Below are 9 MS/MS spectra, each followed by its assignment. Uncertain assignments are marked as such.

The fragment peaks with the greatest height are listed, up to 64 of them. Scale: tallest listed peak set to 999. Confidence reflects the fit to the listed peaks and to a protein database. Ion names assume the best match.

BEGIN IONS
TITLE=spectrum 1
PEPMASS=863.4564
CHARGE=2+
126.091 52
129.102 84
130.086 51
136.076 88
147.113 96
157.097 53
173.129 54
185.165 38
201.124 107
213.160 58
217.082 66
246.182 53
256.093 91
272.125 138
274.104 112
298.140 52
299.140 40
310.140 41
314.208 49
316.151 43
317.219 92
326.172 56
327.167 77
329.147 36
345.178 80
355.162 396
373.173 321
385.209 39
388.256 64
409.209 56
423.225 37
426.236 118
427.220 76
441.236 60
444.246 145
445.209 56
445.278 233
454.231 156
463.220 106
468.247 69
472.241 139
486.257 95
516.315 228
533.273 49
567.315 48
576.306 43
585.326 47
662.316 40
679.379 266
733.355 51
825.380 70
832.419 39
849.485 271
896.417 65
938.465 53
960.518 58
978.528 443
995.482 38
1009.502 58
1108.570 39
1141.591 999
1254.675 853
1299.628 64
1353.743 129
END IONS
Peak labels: -
Peptide candidates: unidentified

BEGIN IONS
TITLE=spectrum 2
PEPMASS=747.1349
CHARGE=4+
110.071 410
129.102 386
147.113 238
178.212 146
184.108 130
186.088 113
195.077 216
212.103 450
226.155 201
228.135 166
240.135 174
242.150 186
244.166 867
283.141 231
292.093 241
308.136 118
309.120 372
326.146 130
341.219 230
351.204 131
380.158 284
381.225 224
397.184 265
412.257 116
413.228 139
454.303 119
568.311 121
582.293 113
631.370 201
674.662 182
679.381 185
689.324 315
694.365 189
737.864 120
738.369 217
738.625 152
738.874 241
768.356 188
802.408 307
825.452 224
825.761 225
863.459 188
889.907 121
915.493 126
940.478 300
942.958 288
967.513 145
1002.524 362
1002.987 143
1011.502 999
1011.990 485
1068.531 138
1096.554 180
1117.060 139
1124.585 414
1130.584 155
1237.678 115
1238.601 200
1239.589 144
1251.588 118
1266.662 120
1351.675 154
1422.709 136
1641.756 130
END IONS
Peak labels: 147.113 y1 +K, 244.166 y2 +P, 381.225 y3 +H, 631.370 y5 +HI, 825.452 y7 +GH, 413.228 y7 2+, 940.478 y8 +D, 1237.678 y11 +IIA, 942.958 y17 2+, 674.662 y18 3+ +H, 825.761 y23 3+, 863.459 y24 3+ +I, 212.103 b2 +NP, 326.146 b3 +N, 397.184 b4 +A, 129.102 y1-H2O, 226.155 y2-H2O, 195.077 b2-NH3, 308.136 b3-H2O, 309.120 b3-NH3, 380.158 b4-NH3, 184.108 a2, 186.088 internal NA, 228.135 internal GAV, 242.150 internal AIG, 283.141 internal PNA, 341.219 internal IGAV, 110.071 imm. H
Peptide candidates:
1. NPNAIGAVLIHGDVSC[Carbamidomethyl]EIIADGHHIHPK via the M+1 peak, probability 99%

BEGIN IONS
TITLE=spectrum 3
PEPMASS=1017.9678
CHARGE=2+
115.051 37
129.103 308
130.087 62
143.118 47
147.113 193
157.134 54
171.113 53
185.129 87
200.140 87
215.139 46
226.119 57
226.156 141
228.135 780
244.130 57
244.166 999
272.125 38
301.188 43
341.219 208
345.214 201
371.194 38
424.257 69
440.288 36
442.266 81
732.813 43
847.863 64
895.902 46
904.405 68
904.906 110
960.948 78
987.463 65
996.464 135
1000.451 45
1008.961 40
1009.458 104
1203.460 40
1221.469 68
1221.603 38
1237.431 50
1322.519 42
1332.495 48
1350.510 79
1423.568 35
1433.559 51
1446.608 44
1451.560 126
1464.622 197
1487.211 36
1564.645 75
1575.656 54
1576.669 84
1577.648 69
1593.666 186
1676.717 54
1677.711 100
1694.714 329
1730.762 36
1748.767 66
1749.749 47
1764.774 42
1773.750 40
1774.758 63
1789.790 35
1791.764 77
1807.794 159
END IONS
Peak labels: -
Peptide candidates: no reliable match

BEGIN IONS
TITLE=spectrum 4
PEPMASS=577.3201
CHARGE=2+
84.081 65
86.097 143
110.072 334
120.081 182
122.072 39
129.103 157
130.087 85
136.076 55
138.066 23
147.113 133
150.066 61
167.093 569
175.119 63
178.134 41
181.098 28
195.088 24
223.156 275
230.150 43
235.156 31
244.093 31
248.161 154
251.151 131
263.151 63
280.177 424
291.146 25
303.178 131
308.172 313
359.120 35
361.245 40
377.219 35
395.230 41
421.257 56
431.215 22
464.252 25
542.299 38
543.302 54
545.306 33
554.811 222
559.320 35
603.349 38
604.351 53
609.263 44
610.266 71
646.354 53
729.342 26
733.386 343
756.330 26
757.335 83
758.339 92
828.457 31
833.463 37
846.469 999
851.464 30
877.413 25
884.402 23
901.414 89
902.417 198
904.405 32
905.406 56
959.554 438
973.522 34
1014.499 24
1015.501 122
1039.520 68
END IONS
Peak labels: -
Peptide candidates: no reliable match

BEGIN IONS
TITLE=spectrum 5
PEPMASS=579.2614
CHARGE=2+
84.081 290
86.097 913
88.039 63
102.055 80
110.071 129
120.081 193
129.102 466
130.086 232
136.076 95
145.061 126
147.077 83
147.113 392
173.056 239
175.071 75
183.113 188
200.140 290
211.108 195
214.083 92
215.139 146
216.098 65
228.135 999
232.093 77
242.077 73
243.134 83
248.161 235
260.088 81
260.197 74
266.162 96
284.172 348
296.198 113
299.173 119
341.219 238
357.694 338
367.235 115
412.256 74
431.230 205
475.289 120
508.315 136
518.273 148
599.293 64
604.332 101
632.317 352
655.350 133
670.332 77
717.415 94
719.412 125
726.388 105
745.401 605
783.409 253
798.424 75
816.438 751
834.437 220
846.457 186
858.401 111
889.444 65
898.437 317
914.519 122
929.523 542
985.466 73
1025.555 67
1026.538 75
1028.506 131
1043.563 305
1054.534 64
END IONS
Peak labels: 147.113 y1 +K, 248.161 y2 +T, 508.315 y4 +FL, 655.350 y5 +M[Oxidation], 726.388 y6 +A, 783.409 y7 +G, 898.437 y8 +N[Deamidated], 985.466 y9 +S, 173.056 b2 +DG, 260.088 b3 +S, 129.102 y1-H2O, 130.086 y1-NH3, 719.412 y7-CH4SO, 834.437 y8-CH4SO, 242.077 b3-H2O, 88.039 a1, 145.061 a2, 232.093 a3, 84.081 imm. K-NH3, 86.097 imm. L/I, 120.081 imm. F
Peptide candidates:
1. DGSN[Deamidated]GAM[Oxidation]FLTK, probability 99%

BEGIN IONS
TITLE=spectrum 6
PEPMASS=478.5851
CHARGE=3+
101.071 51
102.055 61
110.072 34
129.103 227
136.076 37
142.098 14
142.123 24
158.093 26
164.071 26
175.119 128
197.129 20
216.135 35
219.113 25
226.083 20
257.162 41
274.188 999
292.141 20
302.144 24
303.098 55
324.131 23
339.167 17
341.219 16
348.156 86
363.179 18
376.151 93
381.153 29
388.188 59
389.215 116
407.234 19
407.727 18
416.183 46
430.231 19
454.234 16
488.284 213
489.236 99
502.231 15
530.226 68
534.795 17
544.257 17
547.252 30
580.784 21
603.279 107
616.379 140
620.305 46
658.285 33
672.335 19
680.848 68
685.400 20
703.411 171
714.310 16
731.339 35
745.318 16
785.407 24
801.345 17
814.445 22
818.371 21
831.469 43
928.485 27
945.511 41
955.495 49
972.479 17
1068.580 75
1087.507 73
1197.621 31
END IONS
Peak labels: 175.119 y1 +R, 274.188 y2 +V, 389.215 y3 +N[Deamidated], 488.284 y4 +V, 341.219 b3 +[Acetyl]-GLK, 580.784 b10 2+, 158.093 y1-NH3, 257.162 y2-NH3
Peptide candidates:
1. [Acetyl]-GLKS[Phospho]LPLDVN[Deamidated]VR, probability 99%

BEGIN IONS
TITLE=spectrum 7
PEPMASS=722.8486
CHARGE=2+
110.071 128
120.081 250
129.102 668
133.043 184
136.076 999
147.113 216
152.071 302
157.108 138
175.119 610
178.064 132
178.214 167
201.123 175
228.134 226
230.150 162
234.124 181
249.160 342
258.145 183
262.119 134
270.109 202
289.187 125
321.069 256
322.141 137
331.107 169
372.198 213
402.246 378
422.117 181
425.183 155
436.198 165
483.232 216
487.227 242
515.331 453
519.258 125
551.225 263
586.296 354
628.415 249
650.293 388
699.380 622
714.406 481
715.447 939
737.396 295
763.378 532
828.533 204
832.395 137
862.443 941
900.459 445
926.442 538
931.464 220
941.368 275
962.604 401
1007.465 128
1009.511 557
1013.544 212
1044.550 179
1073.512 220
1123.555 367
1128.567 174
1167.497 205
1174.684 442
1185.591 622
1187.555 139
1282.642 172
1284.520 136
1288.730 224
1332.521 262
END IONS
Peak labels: 175.119 y1 +R, 436.198 y3 +NM[Oxidation], 551.225 y4 +D, 650.293 y5 +V, 763.378 y6 +L, 926.442 y7 +Y, 1073.512 y8 +F, 1187.555 y9 +N, 258.145 b3 +SGI, 519.258 b5 +NF, 157.108 y1-H2O, 372.198 y3-CH4SO, 487.227 y4-CH4SO, 586.296 y5-CH4SO, 699.380 y6-CH4SO, 862.443 y7-CH4SO, 1009.511 y8-CH4SO, 1123.555 y9-CH4SO, 230.150 a3, 425.183 internal NFY, 120.081 imm. F, 136.076 imm. Y
Peptide candidates:
1. SGINFYLVDNM[Oxidation]R, probability 99%

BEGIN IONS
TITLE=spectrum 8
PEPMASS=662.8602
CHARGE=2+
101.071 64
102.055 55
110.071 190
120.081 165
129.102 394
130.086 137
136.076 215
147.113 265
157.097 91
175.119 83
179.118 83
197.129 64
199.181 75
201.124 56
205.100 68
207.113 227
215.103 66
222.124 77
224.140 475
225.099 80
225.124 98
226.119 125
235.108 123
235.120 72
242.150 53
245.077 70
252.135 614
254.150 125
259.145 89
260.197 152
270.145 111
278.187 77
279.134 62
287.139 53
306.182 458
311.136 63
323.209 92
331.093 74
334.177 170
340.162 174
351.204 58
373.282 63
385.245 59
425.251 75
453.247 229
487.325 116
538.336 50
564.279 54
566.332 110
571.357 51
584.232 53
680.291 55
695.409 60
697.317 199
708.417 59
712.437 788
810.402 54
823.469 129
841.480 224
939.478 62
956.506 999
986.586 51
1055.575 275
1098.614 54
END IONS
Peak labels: -
Peptide candidates: unidentified

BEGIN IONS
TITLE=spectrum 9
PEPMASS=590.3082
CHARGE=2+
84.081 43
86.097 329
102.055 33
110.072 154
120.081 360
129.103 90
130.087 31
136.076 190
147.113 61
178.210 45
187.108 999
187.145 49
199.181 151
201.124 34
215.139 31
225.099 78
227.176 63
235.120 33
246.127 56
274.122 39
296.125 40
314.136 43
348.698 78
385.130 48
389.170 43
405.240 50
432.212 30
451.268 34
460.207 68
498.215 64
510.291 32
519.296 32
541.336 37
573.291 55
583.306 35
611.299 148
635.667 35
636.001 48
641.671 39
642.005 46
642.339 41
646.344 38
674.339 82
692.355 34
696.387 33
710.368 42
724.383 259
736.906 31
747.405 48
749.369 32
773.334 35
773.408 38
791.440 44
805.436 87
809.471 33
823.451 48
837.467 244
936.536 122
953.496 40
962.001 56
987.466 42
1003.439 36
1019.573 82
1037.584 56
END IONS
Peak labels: -
Peptide candidates: none found

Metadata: The biological material was derived from Borreliella burgdorferi.